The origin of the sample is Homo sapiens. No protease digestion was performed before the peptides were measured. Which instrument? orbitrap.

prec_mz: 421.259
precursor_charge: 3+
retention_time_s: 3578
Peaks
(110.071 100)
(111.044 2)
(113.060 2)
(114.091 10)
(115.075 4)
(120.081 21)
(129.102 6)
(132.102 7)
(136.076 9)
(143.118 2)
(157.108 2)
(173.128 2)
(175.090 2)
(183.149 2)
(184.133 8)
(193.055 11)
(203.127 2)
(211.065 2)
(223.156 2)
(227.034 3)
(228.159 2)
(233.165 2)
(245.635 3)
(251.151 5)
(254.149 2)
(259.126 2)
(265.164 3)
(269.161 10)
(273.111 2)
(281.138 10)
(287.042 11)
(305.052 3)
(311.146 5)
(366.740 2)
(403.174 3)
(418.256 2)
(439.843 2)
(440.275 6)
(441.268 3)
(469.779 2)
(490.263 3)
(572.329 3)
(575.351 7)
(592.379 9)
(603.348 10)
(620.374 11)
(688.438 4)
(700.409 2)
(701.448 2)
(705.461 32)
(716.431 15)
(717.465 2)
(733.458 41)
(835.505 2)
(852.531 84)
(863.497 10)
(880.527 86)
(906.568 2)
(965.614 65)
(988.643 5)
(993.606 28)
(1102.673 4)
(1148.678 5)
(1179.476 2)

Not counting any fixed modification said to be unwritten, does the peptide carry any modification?
No modifications to list.

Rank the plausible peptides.
RRHGLLFLHL - 99%

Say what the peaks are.
132.102 y1+, 269.161 y2+, 157.108 b2++, 254.149 b4++, 620.374 b5+, 733.458 b6+, 880.527 b7+, 993.606 b8+, 114.091 y1-H2O+, 251.151 y2-H2O+, 490.263 b4-NH3+, 245.635 b4-NH3++, 603.348 b5-NH3+, 716.431 b6-NH3+, 863.497 b7-NH3+, 592.379 a5+, 705.461 a6+, 852.531 a7+, 965.614 a8+, 110.071 immonium H, 120.081 immonium F

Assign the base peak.
What appears at m/z 110.071 is immonium H, namely the immonium ion of histidine.

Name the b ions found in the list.
b2, b4, b5, b6, b7 and b8.